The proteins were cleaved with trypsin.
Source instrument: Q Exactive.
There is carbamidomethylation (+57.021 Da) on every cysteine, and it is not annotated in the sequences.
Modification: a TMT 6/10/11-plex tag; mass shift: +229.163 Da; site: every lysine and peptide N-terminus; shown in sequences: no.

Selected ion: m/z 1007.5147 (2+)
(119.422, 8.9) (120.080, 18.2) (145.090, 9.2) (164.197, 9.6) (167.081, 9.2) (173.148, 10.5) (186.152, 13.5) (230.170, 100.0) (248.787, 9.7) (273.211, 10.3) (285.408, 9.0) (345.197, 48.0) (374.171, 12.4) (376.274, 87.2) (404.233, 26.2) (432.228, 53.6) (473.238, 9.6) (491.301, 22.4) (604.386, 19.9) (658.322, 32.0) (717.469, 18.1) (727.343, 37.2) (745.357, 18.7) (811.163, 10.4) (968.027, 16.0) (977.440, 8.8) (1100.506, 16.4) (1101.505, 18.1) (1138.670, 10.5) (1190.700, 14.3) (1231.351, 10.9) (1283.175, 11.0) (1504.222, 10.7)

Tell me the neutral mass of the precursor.
2013.015 Da, the result of (m/z minus 1.00728) times 2.

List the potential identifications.
DSPES[Phospho]PFEVIIDK
Conf.: almost certain

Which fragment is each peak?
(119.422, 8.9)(?) (120.080, 18.2)(F immonium) (145.090, 9.2)(?) (164.197, 9.6)(?) (167.081, 9.2)(?) (173.148, 10.5)(?) (186.152, 13.5)(?) (230.170, 100.0)(whole tag) (248.787, 9.7)(?) (273.211, 10.3)(?) (285.408, 9.0)(?) (345.197, 48.0)(b1) (374.171, 12.4)(int. PFE) (376.274, 87.2)(y1) (404.233, 26.2)(a2) (432.228, 53.6)(b2) (473.238, 9.6)(int. PFEV) (491.301, 22.4)(y2) (604.386, 19.9)(y3) (658.322, 32.0)(b4) (717.469, 18.1)(y4) (727.343, 37.2)(b5-H3PO4) (745.357, 18.7)(?) (811.163, 10.4)(?) (968.027, 16.0)(?) (977.440, 8.8)(?) (1100.506, 16.4)(b8-H3PO4) (1101.505, 18.1)(b8-H3PO4 13C) (1138.670, 10.5)(?) (1190.700, 14.3)(?) (1231.351, 10.9)(?) (1283.175, 11.0)(?) (1504.222, 10.7)(?)

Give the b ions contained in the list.
b1, b2 and b4.

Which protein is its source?
Reticulon-3 (RTN3, O95197), residues 242 to 254.

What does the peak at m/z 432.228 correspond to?
The peak at m/z 432.228 is assigned to b2, which represents the first 2 residues (DS), charge 1+.

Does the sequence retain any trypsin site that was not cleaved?
None.